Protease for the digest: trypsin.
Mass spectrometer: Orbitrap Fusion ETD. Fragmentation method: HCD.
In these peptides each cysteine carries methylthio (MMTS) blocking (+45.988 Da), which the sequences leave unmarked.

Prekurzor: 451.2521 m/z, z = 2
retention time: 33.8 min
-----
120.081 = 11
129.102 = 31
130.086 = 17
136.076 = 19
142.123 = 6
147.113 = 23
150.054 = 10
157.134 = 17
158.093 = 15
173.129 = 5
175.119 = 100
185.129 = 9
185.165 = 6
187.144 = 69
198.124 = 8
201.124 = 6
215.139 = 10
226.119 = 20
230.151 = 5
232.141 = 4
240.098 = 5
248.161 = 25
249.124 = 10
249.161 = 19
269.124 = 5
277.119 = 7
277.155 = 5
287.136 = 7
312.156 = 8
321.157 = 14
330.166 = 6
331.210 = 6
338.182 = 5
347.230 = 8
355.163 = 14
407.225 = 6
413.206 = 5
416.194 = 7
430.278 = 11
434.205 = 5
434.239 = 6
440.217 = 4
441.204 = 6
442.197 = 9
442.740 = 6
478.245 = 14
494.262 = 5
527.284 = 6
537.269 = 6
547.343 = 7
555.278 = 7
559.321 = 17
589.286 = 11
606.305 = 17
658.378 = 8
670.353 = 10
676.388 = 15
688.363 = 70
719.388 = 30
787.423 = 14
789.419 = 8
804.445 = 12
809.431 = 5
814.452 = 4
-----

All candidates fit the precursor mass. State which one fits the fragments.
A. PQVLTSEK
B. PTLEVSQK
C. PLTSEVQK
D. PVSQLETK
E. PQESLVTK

E = PQESLVTK. Compare the matched b and y ions: 4 for A, 2 for B, 2 for C, 3 for D and 10 for E.

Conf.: near certain
Peak labels: {"y1": 147.113, "y2": 248.161, "y3": 347.230, "y5": 547.343, "y6": 676.388, "y7": 804.445, "b2": 226.119, "b3": 355.163, "b4": 442.197, "b5": 555.278, "y1-H2O": 129.102, "y1-NH3": 130.086, "y2-H2O": 230.151, "y6-H2O": 658.378, "y7-NH3": 787.423, "b5-H2O": 537.269, "a2": 198.124, "a5": 527.284, "precursor-NH3^2+": 442.740, "int(ESL-H2O)": 312.156, "int(ESL)": 330.166}